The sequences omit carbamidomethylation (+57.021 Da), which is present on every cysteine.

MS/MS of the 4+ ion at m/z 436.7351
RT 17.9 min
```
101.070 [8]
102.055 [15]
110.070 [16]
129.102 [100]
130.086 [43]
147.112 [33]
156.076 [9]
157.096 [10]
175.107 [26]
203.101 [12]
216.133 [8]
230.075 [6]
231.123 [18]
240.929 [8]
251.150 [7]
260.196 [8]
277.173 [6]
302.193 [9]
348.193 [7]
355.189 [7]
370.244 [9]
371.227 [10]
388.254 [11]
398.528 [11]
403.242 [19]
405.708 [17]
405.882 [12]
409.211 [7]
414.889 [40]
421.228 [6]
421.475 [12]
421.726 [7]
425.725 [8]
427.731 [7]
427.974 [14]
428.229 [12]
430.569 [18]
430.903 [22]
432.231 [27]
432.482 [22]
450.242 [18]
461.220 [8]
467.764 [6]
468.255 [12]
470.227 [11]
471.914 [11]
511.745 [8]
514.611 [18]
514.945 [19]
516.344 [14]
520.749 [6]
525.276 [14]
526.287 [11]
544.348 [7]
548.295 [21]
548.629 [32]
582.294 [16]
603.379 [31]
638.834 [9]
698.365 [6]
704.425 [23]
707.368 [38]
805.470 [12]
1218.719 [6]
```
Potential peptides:
1. TTKHLNDETTSKQIK: 0.99
Chemical formula: C73H126N22O27
Precursor mass error: -2.9 ppm
Cleavages seen: 14 of 14
Taxon: Homo sapiens
Measured neutral mass: 1742.911 Da
Order not fixed by the main ion series: none
Peak identities:
```
101.070 [8] [Imm-Q]
102.055 [15] [Imm-E]
110.070 [16] [Imm-H]
129.102 [100] [y1-18]
130.086 [43] [y1-17]
147.112 [33] [y1]
156.076 [9] [none]
157.096 [10] [b3-18^2]
175.107 [26] [a2]
203.101 [12] [b2]
216.133 [8] [internal SK]
230.075 [6] [internal ND]
231.123 [18] [none]
240.929 [8] [none]
251.150 [7] [internal HL]
260.196 [8] [y2]
277.173 [6] [none]
302.193 [9] [y5^2]
348.193 [7] [b6^2]
355.189 [7] [none]
370.244 [9] [y3-18]
371.227 [10] [y3-17]
388.254 [11] [y3]
398.528 [11] [none]
403.242 [19] [y7^2]
405.708 [17] [b7^2]
405.882 [12] [none]
409.211 [7] [none]
414.889 [40] [none]
421.228 [6] [none]
421.475 [12] [none]
421.726 [7] [none]
425.725 [8] [none]
427.731 [7] [none]
427.974 [14] [none]
428.229 [12] [none]
430.569 [18] [none]
430.903 [22] [none]
432.231 [27] [parent-18^4]
432.482 [22] [parent-17^4]
450.242 [18] [b4-18]
461.220 [8] [b8-18^2]
467.764 [6] [y8^2]
468.255 [12] [b4]
470.227 [11] [b8^2]
471.914 [11] [y12^3]
511.745 [8] [b9-18^2]
514.611 [18] [y13^3]
514.945 [19] [y13^3 M+1]
516.344 [14] [y4]
520.749 [6] [b9^2]
525.276 [14] [y9^2]
526.287 [11] [none]
544.348 [7] [none]
548.295 [21] [y14^3]
548.629 [32] [y14^3 M+1]
582.294 [16] [y10^2]
603.379 [31] [y5]
638.834 [9] [y11^2]
698.365 [6] [y12-18^2]
704.425 [23] [y6]
707.368 [38] [y12^2]
805.470 [12] [y7]
1218.719 [6] [none]
```

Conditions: The material is from Homo sapiens. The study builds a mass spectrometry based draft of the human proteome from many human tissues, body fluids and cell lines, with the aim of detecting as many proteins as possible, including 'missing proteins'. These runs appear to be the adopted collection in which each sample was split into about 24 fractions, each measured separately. Fragmentation was carried out by HCD.